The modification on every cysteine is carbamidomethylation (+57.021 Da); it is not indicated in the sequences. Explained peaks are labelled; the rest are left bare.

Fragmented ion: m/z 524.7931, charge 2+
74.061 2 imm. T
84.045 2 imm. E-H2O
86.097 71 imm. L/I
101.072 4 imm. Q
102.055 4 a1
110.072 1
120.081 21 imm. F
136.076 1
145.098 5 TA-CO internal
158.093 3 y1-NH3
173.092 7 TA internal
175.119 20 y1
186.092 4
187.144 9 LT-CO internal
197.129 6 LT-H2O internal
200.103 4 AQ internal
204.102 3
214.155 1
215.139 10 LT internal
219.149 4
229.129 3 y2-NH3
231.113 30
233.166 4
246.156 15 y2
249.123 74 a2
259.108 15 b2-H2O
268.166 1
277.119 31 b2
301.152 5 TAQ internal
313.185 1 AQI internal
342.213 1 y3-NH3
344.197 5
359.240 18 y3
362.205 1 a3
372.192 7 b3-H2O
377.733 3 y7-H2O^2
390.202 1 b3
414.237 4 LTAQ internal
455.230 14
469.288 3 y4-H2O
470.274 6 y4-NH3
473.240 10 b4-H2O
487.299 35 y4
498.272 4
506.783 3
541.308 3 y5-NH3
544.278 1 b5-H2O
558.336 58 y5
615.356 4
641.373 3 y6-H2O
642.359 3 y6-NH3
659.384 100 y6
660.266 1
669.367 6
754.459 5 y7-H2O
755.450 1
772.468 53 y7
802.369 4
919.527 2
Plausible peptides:
  EFLTAQIAR (confident, 99%)
Precursor mass error: +0.3 ppm
Share of listed intensity explained: 87%
Cleavages seen: 7 of 8
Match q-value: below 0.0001
Source protein: Isocitrate dehydrogenase [NADP] (icd, Q0RKL6)
Residues the ladder does not order: E1-F2

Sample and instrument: Biological source: Frankia alni ACN14a. Recorded for this sample: strain: ACN14a. The protease used was trypsin. The data come from Q Exactive.